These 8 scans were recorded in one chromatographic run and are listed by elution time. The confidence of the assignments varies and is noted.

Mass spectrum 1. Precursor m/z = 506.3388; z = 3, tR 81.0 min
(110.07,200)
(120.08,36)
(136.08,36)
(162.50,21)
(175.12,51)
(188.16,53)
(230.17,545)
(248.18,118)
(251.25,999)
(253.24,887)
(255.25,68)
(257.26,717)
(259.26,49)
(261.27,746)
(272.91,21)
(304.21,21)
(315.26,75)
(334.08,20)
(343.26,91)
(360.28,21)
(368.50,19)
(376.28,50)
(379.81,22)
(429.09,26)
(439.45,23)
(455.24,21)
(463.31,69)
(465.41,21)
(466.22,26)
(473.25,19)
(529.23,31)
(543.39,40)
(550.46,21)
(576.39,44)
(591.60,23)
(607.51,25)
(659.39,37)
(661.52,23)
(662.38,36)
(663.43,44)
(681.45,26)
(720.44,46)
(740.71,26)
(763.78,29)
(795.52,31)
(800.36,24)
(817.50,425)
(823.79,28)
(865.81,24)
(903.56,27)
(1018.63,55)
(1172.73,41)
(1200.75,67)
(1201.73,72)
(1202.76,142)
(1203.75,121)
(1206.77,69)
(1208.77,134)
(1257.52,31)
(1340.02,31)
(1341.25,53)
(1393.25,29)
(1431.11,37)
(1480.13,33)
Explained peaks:
| m/z | ion |
|---|---|
| 376.28 | y1 |
| 463.31 | y2 |
| 576.39 | y3 |
| 663.43 | y4 |
| 720.44 | y5 |
| 817.50 | y6 |
| 343.26 | b1 |
| 315.26 | a1 |
| 230.17 | intact tag |
Proposed sequence: [+229.1629]-IK[+229.1629]PGSLSK[+229.1629]
Match probability: 90%
Matched intensity: 20%
Residues whose order the peaks leave open: none

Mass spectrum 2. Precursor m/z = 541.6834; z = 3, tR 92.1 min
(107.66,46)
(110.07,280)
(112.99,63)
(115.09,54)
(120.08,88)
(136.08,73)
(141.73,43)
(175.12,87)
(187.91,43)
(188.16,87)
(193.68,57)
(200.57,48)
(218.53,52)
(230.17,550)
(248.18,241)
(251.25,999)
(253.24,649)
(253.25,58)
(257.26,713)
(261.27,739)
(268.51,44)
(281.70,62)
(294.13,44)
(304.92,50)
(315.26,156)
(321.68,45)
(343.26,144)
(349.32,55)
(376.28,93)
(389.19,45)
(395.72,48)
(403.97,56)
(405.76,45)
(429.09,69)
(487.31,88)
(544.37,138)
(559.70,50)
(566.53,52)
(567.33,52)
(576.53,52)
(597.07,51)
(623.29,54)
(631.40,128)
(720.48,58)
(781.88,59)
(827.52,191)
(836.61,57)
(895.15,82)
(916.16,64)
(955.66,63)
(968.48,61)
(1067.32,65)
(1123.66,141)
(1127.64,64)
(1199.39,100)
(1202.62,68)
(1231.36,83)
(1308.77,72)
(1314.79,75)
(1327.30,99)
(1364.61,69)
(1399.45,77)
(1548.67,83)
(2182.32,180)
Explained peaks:
| m/z | ion |
|---|---|
| 376.28 | y1 |
| 544.37 | y3 |
| 631.40 | y4 |
| 827.52 | y6 |
| 343.26 | b1 |
| 315.26 | a1 |
| 230.17 | intact tag |
Proposed sequence: [+229.1629]-IPTVRPVSPAK[+229.1629]
Match probability: 80%
Other contenders: anything else, probability 20%

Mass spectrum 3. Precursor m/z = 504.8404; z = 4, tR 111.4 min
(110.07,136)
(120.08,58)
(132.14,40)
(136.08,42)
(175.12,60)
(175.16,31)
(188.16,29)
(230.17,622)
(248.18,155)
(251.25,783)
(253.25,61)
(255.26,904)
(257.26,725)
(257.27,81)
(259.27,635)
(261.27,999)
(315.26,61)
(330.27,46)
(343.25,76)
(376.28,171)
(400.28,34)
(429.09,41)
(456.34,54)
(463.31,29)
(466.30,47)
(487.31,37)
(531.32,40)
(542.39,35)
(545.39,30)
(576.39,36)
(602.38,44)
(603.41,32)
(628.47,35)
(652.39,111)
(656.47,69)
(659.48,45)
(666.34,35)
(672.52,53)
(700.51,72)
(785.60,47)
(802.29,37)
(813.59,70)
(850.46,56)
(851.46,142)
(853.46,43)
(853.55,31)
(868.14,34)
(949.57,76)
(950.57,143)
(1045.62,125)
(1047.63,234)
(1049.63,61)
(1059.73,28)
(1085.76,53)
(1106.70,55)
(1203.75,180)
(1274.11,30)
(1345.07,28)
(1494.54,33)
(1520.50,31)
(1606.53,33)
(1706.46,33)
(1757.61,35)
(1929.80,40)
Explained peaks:
| m/z | ion |
|---|---|
| 376.28 | y1 |
| 652.39 | y3 |
| 1106.70 | y5 |
| 1203.75 | y6 |
| 602.38 | y6++ |
| 343.25 | b1 |
| 700.51 | b2 |
| 813.59 | b3 |
| 487.31 | y2-H2O |
| 315.26 | a1 |
| 672.52 | a2 |
| 785.60 | a3 |
| 120.08 | Imm-F |
| 230.17 | intact tag |
Proposed sequence: [+229.1629]-IK[+229.1629]IPPK[+229.1629]FEK[+229.1629]
Match probability: 90%
Matched intensity: 20%
Residues whose order the peaks leave open: P5-K6, F7-E8

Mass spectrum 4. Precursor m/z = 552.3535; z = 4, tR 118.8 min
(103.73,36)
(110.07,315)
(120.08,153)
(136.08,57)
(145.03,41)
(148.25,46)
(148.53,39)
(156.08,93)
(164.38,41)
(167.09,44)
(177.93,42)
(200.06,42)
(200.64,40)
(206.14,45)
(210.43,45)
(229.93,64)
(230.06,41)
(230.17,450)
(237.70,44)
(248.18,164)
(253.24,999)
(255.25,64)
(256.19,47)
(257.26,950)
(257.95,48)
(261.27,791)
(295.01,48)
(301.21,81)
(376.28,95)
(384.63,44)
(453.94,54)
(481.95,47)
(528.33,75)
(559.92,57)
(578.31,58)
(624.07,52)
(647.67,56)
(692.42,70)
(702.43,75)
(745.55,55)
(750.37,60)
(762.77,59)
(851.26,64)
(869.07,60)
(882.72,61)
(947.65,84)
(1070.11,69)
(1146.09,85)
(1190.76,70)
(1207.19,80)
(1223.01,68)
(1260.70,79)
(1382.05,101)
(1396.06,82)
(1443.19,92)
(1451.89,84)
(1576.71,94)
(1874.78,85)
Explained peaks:
| m/z | ion |
|---|---|
| 376.28 | y1 |
| 947.65 | y4 |
| 1190.76 | y6 |
| 301.21 | b1 |
| 528.33 | b3 |
| 230.17 | intact tag |
Proposed sequence: [+229.1629]-AINMK[+229.1629]GWTIK[+229.1629]K[+229.1629]
Match probability: 60%
Other contenders: anything else, probability 40%

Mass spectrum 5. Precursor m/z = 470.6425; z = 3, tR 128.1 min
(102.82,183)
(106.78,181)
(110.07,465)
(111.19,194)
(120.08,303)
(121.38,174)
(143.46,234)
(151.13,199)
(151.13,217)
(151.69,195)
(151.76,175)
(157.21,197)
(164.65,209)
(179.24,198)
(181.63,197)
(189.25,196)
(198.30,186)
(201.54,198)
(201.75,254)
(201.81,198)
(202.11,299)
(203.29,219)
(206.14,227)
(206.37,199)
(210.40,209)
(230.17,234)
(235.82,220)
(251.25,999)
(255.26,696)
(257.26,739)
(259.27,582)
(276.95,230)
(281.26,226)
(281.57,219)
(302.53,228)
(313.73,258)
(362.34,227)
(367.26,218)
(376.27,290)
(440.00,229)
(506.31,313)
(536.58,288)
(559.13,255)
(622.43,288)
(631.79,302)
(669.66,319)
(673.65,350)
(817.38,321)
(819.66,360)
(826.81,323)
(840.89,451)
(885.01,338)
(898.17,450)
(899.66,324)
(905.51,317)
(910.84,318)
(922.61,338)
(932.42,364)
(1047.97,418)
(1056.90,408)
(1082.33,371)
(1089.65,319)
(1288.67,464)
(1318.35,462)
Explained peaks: none made
Proposed sequence: unassigned

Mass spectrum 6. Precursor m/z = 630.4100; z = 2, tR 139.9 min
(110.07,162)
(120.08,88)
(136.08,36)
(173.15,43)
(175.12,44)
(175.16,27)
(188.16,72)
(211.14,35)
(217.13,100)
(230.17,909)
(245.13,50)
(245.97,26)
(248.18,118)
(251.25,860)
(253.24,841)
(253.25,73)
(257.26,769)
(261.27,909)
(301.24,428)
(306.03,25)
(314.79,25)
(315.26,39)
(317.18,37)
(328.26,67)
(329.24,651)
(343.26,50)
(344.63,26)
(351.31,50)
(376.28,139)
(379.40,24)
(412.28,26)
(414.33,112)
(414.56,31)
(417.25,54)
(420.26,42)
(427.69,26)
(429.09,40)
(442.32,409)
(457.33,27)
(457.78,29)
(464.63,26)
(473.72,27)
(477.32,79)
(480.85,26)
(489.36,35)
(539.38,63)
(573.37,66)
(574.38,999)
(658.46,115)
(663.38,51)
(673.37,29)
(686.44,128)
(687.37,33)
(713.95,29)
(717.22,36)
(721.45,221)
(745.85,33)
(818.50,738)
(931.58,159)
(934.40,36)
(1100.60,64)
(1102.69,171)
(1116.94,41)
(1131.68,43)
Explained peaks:
| m/z | ion |
|---|---|
| 376.28 | y1 |
| 477.32 | y2 |
| 574.38 | y3 |
| 721.45 | y4 |
| 818.50 | y5 |
| 931.58 | y6 |
| 329.24 | b1 |
| 442.32 | b2 |
| 539.38 | b3 |
| 686.44 | b4 |
| 301.24 | a1 |
| 414.33 | a2 |
| 120.08 | Imm-F |
| 230.17 | intact tag |
Proposed sequence: [+229.1629]-VLPFPTK[+229.1629]
Match probability: 90%
Matched intensity: 48%
Residues whose order the peaks leave open: none

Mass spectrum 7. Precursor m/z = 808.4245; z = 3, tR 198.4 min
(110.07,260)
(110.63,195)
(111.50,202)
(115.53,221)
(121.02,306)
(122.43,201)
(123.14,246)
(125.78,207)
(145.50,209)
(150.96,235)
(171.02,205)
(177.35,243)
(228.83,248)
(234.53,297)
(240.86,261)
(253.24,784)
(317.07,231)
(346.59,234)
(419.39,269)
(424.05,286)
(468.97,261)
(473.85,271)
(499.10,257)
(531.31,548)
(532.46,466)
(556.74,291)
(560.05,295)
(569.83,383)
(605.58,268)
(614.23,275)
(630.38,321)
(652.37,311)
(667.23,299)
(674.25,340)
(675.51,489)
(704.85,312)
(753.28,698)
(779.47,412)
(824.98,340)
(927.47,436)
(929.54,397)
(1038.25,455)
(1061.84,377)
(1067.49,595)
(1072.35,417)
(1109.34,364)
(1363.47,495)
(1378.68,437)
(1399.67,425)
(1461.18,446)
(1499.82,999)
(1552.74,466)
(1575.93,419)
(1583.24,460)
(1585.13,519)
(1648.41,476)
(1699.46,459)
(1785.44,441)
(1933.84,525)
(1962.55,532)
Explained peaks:
| m/z | ion |
|---|---|
| 1067.49 | y9 |
| 1378.68 | y12 |
| 1552.74 | y14 |
| 531.31 | b3 |
| 630.38 | b4 |
Proposed sequence: [+229.1629]-GPFVQLSSPTINFMQIDSGR
Match probability: 70%
Other contenders: anything else, probability 30%

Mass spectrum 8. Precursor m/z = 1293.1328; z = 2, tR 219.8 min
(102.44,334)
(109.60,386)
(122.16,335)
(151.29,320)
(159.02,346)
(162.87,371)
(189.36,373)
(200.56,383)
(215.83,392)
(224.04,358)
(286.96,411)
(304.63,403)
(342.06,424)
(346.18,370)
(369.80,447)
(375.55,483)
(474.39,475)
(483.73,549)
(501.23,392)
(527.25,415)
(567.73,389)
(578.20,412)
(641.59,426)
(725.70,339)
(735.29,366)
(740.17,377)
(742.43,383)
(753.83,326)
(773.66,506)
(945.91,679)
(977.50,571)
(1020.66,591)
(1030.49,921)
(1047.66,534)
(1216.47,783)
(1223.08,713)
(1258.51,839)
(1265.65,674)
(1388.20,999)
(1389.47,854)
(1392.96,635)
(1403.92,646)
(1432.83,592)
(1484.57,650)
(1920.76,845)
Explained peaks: none made
Proposed sequence: no peptide assigned

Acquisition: Species sampled: Mytilus galloprovincialis. Conditions of this sample: run type: fraction series; material: gills; mixed conditions: control, solvent control (acetone) and TDCPP 10 µg/L at 7 and 28 days; extract: high pH reversed-phase peptide fraction; fraction: fraction 8. Digestion of the proteins employed trypsin. Instrument of acquisition: LTQ Orbitrap Elite.